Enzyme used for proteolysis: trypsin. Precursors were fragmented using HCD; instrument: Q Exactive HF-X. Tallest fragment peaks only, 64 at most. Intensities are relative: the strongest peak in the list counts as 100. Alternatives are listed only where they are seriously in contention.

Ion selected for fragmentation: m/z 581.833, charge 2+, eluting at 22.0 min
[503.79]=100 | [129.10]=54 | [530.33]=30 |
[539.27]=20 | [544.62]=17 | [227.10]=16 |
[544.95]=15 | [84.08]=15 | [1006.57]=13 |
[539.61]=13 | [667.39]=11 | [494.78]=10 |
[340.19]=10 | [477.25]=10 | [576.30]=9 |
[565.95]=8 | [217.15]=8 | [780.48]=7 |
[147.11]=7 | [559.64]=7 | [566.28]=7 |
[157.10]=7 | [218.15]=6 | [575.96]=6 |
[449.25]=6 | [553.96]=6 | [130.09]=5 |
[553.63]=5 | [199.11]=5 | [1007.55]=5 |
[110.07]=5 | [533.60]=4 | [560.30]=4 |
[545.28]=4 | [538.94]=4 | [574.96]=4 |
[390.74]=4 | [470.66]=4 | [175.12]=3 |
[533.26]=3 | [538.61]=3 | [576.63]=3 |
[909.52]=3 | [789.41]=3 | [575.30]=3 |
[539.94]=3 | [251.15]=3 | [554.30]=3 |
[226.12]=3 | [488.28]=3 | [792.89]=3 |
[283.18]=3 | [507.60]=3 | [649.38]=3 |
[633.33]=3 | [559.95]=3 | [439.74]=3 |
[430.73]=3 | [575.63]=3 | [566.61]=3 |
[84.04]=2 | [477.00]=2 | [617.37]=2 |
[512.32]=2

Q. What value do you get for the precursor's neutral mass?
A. That works out to 1161.651 Da: (m/z − 1.00728) × 2.

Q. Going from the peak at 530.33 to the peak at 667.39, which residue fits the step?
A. For a gap of 137.06, the match is histidine (H), with residue mass 137.06.

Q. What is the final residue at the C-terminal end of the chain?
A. K (lysine).

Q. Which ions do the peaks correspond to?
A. 147.11 y1 +K; 218.15 y2 +A; 530.33 y5 +PSK; 667.39 y6 +H; 780.48 y7 +L; 390.74 y7++; 909.52 y8 +E; 1006.57 y9 +P; 503.79 y9++; 157.10 b2 +GV; 633.33 b6; 130.09 y1-NH3; 512.32 y5-H2O; 649.38 y6-H2O; 494.78 y9-H2O++; 129.10 a2; 199.11 internal PE-CO; 227.10 internal PE; 251.15 internal LH; 340.19 internal PEL; 477.25 internal PELH; 84.04 imm(E-H2O); 84.08 imm(K-NH3); 110.07 imm(H)

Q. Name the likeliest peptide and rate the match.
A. GVPELHPSKAK
Assignment confidence: 99%